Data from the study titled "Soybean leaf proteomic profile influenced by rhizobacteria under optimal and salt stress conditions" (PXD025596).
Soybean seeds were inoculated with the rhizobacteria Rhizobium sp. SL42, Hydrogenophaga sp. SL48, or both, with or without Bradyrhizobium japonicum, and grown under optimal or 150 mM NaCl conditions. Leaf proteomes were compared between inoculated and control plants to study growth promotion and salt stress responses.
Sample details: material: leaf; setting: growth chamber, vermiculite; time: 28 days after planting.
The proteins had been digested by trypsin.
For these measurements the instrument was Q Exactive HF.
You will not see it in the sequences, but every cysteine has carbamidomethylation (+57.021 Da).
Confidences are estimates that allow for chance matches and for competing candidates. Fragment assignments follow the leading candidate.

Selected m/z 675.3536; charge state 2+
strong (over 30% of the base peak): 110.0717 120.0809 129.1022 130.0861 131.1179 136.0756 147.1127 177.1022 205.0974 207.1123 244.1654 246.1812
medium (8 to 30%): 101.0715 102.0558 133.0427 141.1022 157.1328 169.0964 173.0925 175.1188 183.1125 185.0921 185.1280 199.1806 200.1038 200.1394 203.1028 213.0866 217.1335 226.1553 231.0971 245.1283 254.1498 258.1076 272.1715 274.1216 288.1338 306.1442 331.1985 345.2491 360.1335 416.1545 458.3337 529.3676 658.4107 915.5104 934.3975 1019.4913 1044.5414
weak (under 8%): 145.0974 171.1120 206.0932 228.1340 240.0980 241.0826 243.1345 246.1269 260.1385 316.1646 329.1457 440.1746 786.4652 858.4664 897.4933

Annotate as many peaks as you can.
147.1127 [y1 +K], 246.1812 [y2 +V], 345.2491 [y3 +V], 458.3337 [y4 +L], 529.3676 [y5 +A], 658.4107 [y6 +E], 786.4652 [y7 +Q], 915.5104 [y8 +E], 1044.5414 [y9 +E], 205.0974 [b2 +GF], 306.1442 [b3 +T], 129.1022 [y1-H2O], 130.0861 [y1-NH3], 897.4933 [y8-H2O], 288.1338 [b3-H2O], 177.1022 [a2], 329.1457 [int QEA], 101.0715 [immonium Q], 102.0558 [immonium E], 120.0809 [immonium F]

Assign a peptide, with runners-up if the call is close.
GFTEEQEALVVK (0.99)

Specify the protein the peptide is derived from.
Anaerobic nitrite reductase Hb1 (HB1, I1LJI1), residues 5 to 16; the same sequence is also encoded elsewhere (other genes: 1).